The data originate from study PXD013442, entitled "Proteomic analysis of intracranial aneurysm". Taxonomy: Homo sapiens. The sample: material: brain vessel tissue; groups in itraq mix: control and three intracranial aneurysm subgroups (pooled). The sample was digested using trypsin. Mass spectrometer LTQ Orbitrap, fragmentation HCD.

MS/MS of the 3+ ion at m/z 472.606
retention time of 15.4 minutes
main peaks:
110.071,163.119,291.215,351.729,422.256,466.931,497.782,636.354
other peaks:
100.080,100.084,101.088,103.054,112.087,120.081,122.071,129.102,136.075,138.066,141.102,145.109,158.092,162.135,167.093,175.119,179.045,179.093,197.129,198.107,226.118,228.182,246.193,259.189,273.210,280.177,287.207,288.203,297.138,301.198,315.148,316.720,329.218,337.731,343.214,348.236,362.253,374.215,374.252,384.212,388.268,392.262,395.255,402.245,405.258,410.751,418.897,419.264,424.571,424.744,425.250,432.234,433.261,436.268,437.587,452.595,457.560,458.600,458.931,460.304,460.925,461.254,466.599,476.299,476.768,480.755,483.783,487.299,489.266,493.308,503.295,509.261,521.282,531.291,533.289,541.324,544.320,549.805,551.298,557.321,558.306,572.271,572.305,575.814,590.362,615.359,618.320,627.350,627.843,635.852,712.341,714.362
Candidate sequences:
#1 (itraq4)-RK(itraq4)EYEMK(itraq4)	0.99
PTMs: an iTRAQ 4-plex tag on the N-terminus, an iTRAQ 4-plex tag on K2 and an iTRAQ 4-plex tag on K7 | Chemical formula: C54[13C]9H106N15[15N]3O16S | Calculated monoisotopic mass: 1414.7968 Da | Share of listed intensity explained: 37% | Backbone bonds with an ion: 6 of 6 | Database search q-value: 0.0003 | Neutral mass: 1414.796 Da | Residues the ladder does not order: none
Assignments:
precursor-NH3 3+	466.931
y1	291.215
y2	422.256
b5 2+	497.782
b3 2+	351.729
whole tag	145.109
y4	714.362
precursor-H2O 3+	466.599
b3-NH3 2+	343.214
b4 2+	433.261
y3-H2O	533.289
b2 2+	287.207
y6 2+	558.306
Y immonium	136.075
y3	551.298
b5-NH3 2+	489.266
R-NH3 immonium	112.087
b4-NH3 2+ 13C	425.250
b4-NH3 2+	424.744